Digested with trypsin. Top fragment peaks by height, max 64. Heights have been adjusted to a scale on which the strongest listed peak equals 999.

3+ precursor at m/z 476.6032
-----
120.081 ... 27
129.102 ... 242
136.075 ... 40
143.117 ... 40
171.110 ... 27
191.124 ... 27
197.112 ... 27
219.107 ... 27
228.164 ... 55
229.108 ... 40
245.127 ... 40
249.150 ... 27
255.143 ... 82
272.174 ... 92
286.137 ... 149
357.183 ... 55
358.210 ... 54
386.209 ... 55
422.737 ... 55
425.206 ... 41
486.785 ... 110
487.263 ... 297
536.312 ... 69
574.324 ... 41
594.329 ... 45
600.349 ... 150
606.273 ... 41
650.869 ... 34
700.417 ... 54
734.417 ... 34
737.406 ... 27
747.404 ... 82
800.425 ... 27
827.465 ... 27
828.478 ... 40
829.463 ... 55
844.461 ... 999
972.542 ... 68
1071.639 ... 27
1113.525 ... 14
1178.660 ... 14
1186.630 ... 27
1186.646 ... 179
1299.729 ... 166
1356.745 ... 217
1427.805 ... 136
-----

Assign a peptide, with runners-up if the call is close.
AGLDVKPFITNPR (near certain)

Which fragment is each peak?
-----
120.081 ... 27 [imm. F]
129.102 ... 242 [?]
136.075 ... 40 [?]
143.117 ... 40 [internal GL-28]
171.110 ... 27 [internal GL]
191.124 ... 27 [?]
197.112 ... 27 [?]
219.107 ... 27 [?]
228.164 ... 55 [?]
229.108 ... 40 [?]
245.127 ... 40 [internal PF]
249.150 ... 27 [?]
255.143 ... 82 [y2-17]
272.174 ... 92 [y2]
286.137 ... 149 [internal GLD]
357.183 ... 55 [b4]
358.210 ... 54 [internal PFI]
386.209 ... 55 [y3]
422.737 ... 55 [y7^2+]
425.206 ... 41 [?]
486.785 ... 110 [y8^2+]
487.263 ... 297 [y4]
536.312 ... 69 [y9^2+]
574.324 ... 41 [?]
594.329 ... 45 [?]
600.349 ... 150 [y5]
606.273 ... 41 [?]
650.869 ... 34 [?]
700.417 ... 54 [?]
734.417 ... 34 [?]
737.406 ... 27 [?]
747.404 ... 82 [y6]
800.425 ... 27 [?]
827.465 ... 27 [y7-17]
828.478 ... 40 [b8]
829.463 ... 55 [?]
844.461 ... 999 [y7]
972.542 ... 68 [y8]
1071.639 ... 27 [y9]
1113.525 ... 14 [?]
1178.660 ... 14 [?]
1186.630 ... 27 [?]
1186.646 ... 179 [y10]
1299.729 ... 166 [y11]
1356.745 ... 217 [y12]
1427.805 ... 136 [precursor]
-----

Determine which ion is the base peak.
m/z 844.461 = y7; the last 7 residues (PFITNPR), charge 1+.

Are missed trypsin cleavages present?
The peptide contains none.

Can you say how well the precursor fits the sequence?
The calculated value is m/z 476.6050, and the resulting error is -3.8 ppm.